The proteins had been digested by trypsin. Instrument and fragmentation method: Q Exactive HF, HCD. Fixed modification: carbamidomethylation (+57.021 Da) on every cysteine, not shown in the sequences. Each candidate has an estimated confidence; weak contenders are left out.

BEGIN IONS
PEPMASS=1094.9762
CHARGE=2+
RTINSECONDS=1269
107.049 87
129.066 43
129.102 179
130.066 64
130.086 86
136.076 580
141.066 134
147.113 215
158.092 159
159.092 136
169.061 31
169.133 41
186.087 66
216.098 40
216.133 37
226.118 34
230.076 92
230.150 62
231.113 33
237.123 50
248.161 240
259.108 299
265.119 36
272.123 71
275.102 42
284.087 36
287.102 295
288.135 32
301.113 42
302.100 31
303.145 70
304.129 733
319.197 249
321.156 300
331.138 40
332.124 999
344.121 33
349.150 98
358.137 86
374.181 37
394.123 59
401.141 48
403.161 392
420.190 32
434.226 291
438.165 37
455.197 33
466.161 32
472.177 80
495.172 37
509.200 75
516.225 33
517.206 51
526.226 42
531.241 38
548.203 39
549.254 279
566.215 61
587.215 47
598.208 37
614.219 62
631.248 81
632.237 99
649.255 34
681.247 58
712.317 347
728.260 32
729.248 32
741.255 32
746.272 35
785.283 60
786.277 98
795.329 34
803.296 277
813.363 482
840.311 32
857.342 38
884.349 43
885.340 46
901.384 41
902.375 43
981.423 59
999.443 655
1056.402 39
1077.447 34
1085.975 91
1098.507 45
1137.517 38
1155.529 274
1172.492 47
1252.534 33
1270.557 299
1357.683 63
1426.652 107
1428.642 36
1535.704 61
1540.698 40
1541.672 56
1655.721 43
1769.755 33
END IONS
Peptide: no peptide assigned